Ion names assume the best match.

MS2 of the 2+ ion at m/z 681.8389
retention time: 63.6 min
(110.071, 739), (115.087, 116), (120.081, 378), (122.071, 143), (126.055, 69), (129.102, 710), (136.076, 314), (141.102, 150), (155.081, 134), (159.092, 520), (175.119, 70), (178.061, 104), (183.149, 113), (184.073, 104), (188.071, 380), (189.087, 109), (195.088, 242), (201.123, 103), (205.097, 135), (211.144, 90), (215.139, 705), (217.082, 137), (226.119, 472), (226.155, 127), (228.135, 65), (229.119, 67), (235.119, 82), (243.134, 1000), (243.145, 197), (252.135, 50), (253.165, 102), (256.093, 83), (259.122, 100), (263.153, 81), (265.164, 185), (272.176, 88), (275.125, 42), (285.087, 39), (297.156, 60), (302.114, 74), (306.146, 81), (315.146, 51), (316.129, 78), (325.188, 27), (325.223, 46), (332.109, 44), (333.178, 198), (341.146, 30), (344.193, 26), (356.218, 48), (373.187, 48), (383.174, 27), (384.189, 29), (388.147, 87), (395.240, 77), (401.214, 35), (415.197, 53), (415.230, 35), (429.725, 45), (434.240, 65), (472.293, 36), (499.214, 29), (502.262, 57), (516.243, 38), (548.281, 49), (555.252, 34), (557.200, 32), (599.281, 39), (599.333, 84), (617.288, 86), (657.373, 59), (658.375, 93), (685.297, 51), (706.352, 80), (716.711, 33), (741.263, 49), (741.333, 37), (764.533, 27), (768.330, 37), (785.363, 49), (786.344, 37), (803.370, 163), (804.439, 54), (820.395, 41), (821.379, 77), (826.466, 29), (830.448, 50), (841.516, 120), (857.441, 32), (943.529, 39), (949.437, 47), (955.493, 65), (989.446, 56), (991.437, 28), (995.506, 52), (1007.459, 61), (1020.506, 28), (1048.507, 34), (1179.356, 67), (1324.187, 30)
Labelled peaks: y1 +W 205.097 | y2 +T 306.146 | y3 +K 434.240 | y4 +N 548.281 | y6 +SA 706.352 | y7 +D 821.379 | y8 +W 1007.459 | b2 +IE 243.134 | b3 +I 356.218 | y7-H2O 803.370 | y8-H2O 989.446 | a2 215.139 | internal NKT 344.193 | internal DSAN 388.147 | internal SANK 401.214 | internal IWD 415.197 | internal ANKT 415.230 | imm. W 159.092
Possible sequences:
  IEIWDSANKTW (firm, 99%)
Explained intensity: 28%
Backbone bonds with an ion: 8 of 10
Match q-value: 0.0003
Precursor neutral mass: 1361.663 Da

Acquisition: Sample: Homo sapiens. Experimental condition: material: lung tumor tissue; clinical group: non-small cell lung carcinoma; extract: MHC class I immunoprecipitation (W6/32), eluted peptides. Digestion: none; peptides measured without protease treatment. Measured on orbitrap.